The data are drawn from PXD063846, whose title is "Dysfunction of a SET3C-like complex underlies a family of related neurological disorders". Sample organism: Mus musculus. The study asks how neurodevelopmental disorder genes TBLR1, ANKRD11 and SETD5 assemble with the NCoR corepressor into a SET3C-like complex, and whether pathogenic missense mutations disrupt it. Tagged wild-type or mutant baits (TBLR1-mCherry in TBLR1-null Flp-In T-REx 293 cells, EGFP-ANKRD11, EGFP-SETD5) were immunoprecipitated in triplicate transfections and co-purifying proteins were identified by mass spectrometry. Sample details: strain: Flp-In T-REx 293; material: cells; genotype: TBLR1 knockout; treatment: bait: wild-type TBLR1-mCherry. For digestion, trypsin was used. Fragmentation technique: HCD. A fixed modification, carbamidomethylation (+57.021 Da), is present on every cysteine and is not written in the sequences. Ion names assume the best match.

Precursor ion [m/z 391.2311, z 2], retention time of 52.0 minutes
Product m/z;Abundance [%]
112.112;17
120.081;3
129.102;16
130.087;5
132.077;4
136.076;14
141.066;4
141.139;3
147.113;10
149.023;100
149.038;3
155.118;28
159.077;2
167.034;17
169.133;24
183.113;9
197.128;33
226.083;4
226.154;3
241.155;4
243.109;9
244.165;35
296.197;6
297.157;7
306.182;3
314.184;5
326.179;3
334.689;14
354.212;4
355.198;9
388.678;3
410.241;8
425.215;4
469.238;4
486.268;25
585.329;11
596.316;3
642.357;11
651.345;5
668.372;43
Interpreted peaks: 112.112: a1+, 129.102: y1-H2O+, 130.087: y1-NH3+, 147.113: y1+, 169.133: a2+, 197.128: b2+, 226.154: y2-H2O+, 244.165: y2+, 296.197: b3+, 354.212: y3-H2O+, 355.198: y3-NH3+, 410.241: b4+, 469.238: y4-NH3+, 486.268: y4+, 642.357: y6+
Top candidate: [+26.0157]-IGVNQPK, probability 0.55
Measured neutral mass: 780.448 Da